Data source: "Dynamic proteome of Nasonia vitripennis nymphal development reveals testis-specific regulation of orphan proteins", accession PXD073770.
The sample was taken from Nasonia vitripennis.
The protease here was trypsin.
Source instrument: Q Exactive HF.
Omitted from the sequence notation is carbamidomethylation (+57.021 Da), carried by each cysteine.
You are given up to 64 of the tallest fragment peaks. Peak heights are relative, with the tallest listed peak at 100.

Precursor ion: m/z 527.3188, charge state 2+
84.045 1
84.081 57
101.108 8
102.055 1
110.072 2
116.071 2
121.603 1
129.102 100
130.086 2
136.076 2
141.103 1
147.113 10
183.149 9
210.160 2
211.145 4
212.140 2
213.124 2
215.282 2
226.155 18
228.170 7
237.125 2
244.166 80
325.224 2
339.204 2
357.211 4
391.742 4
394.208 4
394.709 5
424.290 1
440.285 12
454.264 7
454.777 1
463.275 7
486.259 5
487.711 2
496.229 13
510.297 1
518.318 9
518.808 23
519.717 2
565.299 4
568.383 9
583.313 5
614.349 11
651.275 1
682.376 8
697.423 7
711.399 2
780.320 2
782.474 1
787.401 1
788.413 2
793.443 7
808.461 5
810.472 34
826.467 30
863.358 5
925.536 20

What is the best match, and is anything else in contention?
1) KVEEKPVPK - near certain, 99%

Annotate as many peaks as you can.
147.113 = y1 +K; 244.166 = y2 +P; 440.285 = y4 +PV; 568.383 = y5 +K; 697.423 = y6 +E; 826.467 = y7 +E; 925.536 = y8 +V; 463.275 = y8 2+; 228.170 = b2 +KV; 357.211 = b3 +E; 486.259 = b4 +E; 614.349 = b5 +K; 711.399 = b6 +P; 810.472 = b7 +V; 454.264 = b8 2+ +P; 129.102 = y1-H2O; 130.086 = y1-NH3; 226.155 = y2-H2O; 325.224 = y3-H2O; 808.461 = y7-H2O; 210.160 = b2-H2O; 211.145 = b2-NH3; 339.204 = b3-H2O; 793.443 = b7-NH3; 101.108 = a1; 782.474 = a7; 518.318 = prec-H2O 2+; 518.808 = prec-NH3 2+; 84.045 = immonium E-H2O; 84.081 = immonium K-NH3; 102.055 = immonium E

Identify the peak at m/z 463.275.
m/z 463.275 represents y8 2+, namely the last 8 residues (VEEKPVPK), charge 2+.